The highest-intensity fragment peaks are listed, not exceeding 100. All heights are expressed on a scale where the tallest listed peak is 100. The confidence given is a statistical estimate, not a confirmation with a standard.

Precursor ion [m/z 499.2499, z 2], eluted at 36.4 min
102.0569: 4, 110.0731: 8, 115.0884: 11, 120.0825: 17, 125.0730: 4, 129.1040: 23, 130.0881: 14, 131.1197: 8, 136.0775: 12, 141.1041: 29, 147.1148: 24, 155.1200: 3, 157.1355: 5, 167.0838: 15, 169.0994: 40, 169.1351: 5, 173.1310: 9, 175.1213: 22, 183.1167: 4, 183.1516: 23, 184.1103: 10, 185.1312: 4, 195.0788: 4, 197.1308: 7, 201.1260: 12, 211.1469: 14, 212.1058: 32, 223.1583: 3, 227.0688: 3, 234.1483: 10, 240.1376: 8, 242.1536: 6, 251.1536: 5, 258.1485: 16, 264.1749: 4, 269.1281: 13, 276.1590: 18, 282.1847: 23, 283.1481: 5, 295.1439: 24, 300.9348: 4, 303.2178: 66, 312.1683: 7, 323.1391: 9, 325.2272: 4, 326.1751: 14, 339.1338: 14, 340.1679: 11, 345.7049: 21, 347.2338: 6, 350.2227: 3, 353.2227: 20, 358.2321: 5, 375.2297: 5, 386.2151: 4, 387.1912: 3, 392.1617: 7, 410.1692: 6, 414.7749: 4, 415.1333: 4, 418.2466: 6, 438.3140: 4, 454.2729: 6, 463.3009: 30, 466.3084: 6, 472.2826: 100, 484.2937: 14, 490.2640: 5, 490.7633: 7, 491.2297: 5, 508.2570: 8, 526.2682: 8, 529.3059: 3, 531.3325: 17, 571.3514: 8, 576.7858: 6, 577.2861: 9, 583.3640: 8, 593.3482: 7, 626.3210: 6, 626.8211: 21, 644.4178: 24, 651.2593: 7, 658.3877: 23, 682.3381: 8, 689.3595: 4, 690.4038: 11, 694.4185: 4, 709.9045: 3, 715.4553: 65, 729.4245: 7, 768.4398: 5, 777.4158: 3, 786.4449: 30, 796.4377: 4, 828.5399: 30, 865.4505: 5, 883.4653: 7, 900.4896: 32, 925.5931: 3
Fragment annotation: y1 +K (147.11), y2 +S (234.15), y3 +I (347.23), y4 +H (484.29), y5 +V (583.36), y7(2+) +GM (386.22), b2 +(-17.03)-QD (227.07), b4 +GM (415.13), b6 +VH (651.26), y1-18 (129.10), y1-17 (130.09), H immonium (110.07)
Assignment: (-17.03)-QDGMVHISK - 0.90
Modified residues: cyclisation to pyroglutamate on the N-terminus
Calculated monoisotopic mass: 996.4699 Da
Bonds covered: 6 of 8
Precursor neutral mass: 996.485 Da

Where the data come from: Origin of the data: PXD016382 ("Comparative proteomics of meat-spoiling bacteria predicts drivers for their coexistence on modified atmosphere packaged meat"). Sample conditions: material: bacterial cells; medium: meat simulation medium; time: exponential growth phase. Digest: trypsin. Note that the data were acquired on Q Exactive HF-X with HCD fragmentation.